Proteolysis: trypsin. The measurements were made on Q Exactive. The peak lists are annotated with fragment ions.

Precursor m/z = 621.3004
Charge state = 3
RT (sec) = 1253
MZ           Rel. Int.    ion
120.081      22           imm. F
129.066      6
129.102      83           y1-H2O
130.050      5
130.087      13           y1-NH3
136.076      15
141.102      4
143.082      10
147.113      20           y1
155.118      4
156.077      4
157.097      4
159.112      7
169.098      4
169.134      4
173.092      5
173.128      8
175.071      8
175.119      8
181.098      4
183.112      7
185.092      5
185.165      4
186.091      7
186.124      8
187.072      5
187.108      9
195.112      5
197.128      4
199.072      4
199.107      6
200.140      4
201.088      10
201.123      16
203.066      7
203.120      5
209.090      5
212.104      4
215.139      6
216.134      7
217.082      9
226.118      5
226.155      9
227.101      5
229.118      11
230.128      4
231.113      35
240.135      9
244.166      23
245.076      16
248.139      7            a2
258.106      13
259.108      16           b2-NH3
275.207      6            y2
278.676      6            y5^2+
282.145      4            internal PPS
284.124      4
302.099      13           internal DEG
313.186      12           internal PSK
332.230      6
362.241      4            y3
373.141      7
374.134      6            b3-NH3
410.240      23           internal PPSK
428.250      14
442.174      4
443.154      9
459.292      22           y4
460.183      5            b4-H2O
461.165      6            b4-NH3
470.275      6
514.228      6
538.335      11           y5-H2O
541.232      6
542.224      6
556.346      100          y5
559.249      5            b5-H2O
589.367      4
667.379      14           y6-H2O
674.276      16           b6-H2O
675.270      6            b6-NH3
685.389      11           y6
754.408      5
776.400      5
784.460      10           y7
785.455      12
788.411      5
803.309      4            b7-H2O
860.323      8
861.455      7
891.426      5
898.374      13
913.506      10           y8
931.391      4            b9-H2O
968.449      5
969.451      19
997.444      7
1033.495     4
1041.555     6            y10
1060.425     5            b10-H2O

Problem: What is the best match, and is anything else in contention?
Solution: QFDSVDEGAEVEPPSKK
Confidence: confident

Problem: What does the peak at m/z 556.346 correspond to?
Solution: Assignment for m/z 556.346: y5, i.e. the last 5 residues (PPSKK), charge 1+.

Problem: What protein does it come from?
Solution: DnaJ-domain-containing protein (AA0117_g1533, A0A177E0B8, Alternaria alternata), residues 165 to 181.

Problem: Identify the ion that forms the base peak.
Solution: m/z 556.346, ion y5, the last 5 residues (PPSKK), charge 1+.

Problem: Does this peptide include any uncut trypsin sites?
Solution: Yes: after K16 (1 in all).